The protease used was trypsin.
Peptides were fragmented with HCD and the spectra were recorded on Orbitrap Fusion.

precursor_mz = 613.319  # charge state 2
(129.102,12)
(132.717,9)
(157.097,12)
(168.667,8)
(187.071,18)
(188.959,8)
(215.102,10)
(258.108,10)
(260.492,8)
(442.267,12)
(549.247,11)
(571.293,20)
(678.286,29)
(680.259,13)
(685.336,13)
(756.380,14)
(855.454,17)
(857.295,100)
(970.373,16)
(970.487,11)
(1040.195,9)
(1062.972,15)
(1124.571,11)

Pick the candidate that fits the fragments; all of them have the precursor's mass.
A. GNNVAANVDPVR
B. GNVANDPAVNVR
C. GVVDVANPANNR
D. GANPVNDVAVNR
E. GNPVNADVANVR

Answer: C
Matched b and y ions per candidate: 0 for A, 0 for B, 6 for C, 0 for D and 0 for E.

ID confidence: 0.99
Fragment matches: 571.293 y5, 685.336 y6, 756.380 y7, 855.454 y8, 970.487 y9, 157.097 b2, 129.102 a2